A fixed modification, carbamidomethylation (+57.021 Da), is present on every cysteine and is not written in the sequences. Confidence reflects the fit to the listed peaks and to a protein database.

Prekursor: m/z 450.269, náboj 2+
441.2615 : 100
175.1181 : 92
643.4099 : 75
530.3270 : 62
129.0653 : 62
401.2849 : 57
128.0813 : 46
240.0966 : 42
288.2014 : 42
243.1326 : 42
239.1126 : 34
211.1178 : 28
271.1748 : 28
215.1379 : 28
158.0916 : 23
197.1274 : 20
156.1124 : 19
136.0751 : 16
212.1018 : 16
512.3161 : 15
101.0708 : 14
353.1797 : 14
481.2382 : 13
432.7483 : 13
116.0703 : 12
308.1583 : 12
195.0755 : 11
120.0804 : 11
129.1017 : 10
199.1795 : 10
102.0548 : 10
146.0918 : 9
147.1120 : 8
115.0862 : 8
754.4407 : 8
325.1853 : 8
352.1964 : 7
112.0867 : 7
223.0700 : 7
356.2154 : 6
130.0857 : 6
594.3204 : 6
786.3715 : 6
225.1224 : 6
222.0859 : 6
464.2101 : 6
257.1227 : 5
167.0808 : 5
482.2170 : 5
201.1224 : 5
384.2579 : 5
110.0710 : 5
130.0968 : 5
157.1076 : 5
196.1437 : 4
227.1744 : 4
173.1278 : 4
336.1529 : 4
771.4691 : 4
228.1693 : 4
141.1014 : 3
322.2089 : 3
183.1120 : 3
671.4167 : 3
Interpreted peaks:
175.1181  y1
288.2014  y2
401.2849  y3
530.3270  y4
643.4099  y5
322.2089  y5²⁺
771.4691  y6
257.1227  b2
157.1076  y1-H2O
158.0916  y1-NH3
271.1748  y2-NH3
384.2579  y3-NH3
512.3161  y4-H2O
754.4407  y6-NH3
239.1126  b2-H2O
240.0966  b2-NH3
352.1964  b3-H2O
353.1797  b3-NH3
481.2382  b4-H2O
482.2170  b4-NH3
594.3204  b5-H2O
101.0708  a1
441.2615  p-H2O²⁺
199.1795  IL-CO internal
215.1379  LE-CO internal
225.1224  LE-H2O internal
227.1744  IL internal
243.1326  LE internal
356.2154  LEI internal
102.0548  Imm-E
112.0867  Imm-R-NH3
Best hit: QQLEILR - 99%
Chemical formula: C39H70N12O12
Theoretical neutral mass: 898.5236 Da
Share of listed intensity explained: 67%
Bonds covered: 6 of 6
Protein: BMA-LMN-1, isoform c (Bma-lmn-1, A0A1I9G628)
Protein positions: 199-205
Taxon: Brugia malayi
Order taken from the database: none

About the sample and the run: Source organism: Brugia malayi. The proteins underwent trypsin digestion. The peptide ions were fragmented by HCD; the mass spectrometer was Q Exactive.